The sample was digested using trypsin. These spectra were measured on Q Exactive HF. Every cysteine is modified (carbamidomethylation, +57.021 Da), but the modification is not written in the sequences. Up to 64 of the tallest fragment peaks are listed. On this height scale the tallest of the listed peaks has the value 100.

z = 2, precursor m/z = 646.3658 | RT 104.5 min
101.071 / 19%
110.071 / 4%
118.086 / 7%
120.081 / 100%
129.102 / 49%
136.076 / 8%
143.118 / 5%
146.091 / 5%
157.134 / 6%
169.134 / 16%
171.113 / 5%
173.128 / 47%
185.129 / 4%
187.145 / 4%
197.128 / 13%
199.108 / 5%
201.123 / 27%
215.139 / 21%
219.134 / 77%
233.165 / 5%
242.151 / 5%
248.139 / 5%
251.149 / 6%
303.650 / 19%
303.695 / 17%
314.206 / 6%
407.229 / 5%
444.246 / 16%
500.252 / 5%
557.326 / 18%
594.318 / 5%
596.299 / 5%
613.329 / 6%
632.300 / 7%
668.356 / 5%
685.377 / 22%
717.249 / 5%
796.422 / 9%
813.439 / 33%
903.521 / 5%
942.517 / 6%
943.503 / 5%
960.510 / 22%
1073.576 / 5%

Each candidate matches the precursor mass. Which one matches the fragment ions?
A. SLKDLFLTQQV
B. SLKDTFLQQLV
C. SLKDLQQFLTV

Candidate C. The b and y ions that match come to 4 for A, 3 for B and 9 for C.

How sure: high, 99%
Peak identities: Q immonium 101.071; y_1 118.086; F immonium 120.081; a_2 173.128; int LT-CO 187.145; int LT-H2O 197.128; b_2 201.123; int LT 215.139; y_2 219.134; int LQ 242.151; y_3-H2O 314.206; b_7^2+ 407.229; b_4 444.246; b_5 557.326; b_6-NH3 668.356; b_6 685.377; b_7-NH3 796.422; b_7 813.439; b_8-H2O 942.517; b_8 960.510